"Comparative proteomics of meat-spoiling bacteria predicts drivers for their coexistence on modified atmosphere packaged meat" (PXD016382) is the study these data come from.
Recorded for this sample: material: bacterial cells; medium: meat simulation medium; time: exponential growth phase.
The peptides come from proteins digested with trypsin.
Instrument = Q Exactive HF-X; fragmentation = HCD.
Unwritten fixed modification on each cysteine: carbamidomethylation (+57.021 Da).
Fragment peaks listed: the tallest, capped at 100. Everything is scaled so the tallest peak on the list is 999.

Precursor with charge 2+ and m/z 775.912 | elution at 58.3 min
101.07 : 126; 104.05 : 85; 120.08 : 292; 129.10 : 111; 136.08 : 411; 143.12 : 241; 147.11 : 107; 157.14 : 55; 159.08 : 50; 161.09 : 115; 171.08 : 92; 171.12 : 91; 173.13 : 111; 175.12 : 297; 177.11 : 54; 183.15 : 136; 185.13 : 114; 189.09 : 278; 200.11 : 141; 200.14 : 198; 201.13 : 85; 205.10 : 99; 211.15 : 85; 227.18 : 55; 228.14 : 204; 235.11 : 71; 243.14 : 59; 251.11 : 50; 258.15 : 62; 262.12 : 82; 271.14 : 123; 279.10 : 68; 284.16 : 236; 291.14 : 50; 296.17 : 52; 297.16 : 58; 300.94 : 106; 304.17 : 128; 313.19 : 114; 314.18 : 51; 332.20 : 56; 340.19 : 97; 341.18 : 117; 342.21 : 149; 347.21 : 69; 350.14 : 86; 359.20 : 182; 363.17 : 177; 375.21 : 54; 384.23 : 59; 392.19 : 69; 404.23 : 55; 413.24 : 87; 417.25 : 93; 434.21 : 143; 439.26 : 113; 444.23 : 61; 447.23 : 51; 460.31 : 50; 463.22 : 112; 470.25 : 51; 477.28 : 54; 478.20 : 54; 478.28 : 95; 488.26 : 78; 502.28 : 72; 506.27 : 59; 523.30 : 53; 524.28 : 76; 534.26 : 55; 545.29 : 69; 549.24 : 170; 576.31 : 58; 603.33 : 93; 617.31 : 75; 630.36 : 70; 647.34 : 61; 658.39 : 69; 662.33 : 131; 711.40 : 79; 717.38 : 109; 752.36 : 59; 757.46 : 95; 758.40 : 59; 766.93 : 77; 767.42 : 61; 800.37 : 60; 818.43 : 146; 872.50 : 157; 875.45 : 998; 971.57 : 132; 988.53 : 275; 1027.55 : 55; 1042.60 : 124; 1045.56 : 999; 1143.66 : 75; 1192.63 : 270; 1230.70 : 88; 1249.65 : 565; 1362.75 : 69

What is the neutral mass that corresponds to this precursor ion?
Multiplying (m/z − 1.00728) by 2 gives a neutral mass of 1549.809 Da.

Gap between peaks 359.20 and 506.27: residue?
Gap of 147.07 observed, consistent with residue mass 147.07 for phenylalanine (F).

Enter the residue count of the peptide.
It contains 14 residues.

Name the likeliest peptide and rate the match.
* TSLGFGLGTNWIER 99%

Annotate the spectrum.
1045.56 y9, 875.45 y7, 1249.65 y11, 175.12 y1, 120.08 imm F, 189.09 b2, 988.53 y8, 1192.63 y10, 284.16 b3-H2O, 228.14 GLG internal, 359.20 b4, 818.43 y6, 304.17 y2, 341.18 b4-H2O, 161.09 a2, 717.38 y5, 478.28 a5, 417.25 y3, 603.33 y4, 171.08 b2-H2O, 262.12 GFG internal, 488.26 b5-H2O, 258.15 SLG internal, 506.27 b5, 1027.55 y9-H2O

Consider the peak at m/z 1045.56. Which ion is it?
m/z 1045.56 is identified as y9, representing the last 9 residues (GLGTNWIER), charge 1+.